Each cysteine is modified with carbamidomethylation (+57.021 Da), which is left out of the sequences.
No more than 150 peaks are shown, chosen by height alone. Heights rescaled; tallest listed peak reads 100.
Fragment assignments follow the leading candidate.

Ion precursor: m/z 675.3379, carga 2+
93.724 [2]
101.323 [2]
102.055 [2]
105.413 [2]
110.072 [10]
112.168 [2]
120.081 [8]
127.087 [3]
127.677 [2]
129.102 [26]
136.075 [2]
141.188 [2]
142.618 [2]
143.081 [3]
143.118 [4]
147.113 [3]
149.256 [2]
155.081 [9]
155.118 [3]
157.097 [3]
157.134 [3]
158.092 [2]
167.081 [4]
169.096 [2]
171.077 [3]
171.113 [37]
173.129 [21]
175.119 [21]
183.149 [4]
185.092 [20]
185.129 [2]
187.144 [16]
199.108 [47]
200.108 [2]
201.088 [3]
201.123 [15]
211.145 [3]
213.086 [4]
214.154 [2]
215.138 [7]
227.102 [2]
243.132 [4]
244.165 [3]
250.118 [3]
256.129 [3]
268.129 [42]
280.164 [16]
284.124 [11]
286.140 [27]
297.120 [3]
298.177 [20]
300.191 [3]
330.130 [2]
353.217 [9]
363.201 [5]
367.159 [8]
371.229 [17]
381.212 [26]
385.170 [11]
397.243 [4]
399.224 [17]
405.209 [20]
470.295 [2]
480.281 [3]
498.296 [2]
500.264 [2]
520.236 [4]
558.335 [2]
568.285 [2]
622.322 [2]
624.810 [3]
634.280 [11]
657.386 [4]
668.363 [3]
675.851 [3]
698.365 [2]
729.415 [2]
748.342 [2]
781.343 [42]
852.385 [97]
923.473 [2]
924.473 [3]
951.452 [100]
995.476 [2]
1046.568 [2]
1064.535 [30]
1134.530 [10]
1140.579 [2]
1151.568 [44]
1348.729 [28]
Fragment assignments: imm. E at 102.06, imm. F at 120.08, PS-CO internal at 157.10, y1-NH3+ at 158.09, PS-H2O internal at 167.08, a2+ at 171.11, SI-CO internal at 173.13, y1+ at 175.12, PS internal at 185.09, b2+ at 199.11, SI internal at 201.12, b3-H2O+ at 268.13, PSI-H2O internal at 280.16, b3+ at 286.14, PSI internal at 298.18, SIV internal at 300.19, a4+ at 371.23, b4-H2O+ at 381.21, PSIV internal at 397.24, b4+ at 399.22, y3+ at 405.21, a5+ at 470.30, b5-H2O+ at 480.28, b5+ at 498.30, y4+ at 520.24, y11++ at 624.81, y5+ at 634.28, y6+ at 781.34, y7+ at 852.39, y8+ at 951.45, y9+ at 1064.54, y10-NH3+ at 1134.53, y10+ at 1151.57
Likeliest peptide: TPSIVAFNDTER
How sure: 0.99
Also possible: n/a
Calculated monoisotopic mass: 1348.6623 Da; Intensity explained: 74%; Cleavages seen: 10 of 11; Species: Verticillium dahliae; Neutral mass: 1348.661 Da; Residues whose order the peaks leave open: T10-E11

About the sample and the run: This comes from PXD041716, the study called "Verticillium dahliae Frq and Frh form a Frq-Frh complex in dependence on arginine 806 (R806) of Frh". The sample originates from Verticillium dahliae JR2. Mycelia grown 2 days in simulated xylem medium in light; GFP-trap pull-down; chloroform-methanol extraction; trypsin digestion with RapiGest; StageTip cleanup; LC-MS/MS on Q Exactive HF (HCD); MaxQuant/Perseus label-free analysis. The proteins had been digested by trypsin. Mass spectrometer: Q Exactive HF. Charge deconvolution was applied to those fragments whose charge was readable.